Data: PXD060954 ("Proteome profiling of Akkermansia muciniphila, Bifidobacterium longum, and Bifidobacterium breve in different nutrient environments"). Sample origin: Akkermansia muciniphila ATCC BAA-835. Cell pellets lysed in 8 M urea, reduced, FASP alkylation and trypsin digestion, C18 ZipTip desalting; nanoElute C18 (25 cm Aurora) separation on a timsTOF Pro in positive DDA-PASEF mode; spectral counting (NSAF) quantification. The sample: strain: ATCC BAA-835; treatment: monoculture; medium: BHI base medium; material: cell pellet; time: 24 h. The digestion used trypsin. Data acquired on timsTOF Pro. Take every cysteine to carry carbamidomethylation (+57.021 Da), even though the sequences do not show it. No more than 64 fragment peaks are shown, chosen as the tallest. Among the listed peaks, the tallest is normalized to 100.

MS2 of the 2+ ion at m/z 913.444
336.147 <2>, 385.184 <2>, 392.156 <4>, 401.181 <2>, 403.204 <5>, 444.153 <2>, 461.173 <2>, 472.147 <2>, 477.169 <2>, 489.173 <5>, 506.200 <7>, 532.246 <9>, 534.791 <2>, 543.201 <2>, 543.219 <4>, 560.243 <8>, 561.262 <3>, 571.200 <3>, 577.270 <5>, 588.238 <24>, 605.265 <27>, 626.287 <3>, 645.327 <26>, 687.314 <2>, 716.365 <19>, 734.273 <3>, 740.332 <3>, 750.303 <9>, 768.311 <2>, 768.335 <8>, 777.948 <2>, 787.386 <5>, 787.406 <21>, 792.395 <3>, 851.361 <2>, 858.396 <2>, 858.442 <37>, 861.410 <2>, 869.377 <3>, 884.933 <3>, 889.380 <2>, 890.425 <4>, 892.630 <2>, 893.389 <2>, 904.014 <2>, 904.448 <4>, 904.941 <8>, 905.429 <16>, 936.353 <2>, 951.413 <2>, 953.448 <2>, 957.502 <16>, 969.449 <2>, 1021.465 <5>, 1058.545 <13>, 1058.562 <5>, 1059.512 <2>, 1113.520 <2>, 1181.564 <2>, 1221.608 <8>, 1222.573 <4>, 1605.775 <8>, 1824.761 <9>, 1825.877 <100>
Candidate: GYNGNVYTVAAALENNR
Estimated confidence: 0.99
Formula: C78H120N24O27 | Intensity explained: 74% | Protein match: Outer membrane autotransporter barrel domain protein (Amuc_0687, B2UPY9) | Protein positions: 665-681 | Organism: Akkermansia muciniphila | Specificity: one end was not made by the enzyme | Order taken from the database: N3-G4, N15-R17
Interpreted peaks: internal NGNV (385.184); b4 (392.156); y3 (403.204); b5-NH3 (489.173); b5 (506.200); y4 (532.246); a6 (577.270); b6-NH3 (588.238); b6 (605.265); y5 (645.327); y6 (716.365); a7 (740.332); b7 (768.335); y7 (787.406); b8-H2O (851.361); y8 (858.442); b8 (869.377); y16++ (884.933); precursor-H2O++ (904.448); precursor-NH3++ (904.941); b9-NH3 (951.413); y9 (957.502); b10-H2O (1021.465); y10 (1058.562); b12 (1181.564); y11 (1221.608); y15 (1605.775); precursor (1825.877)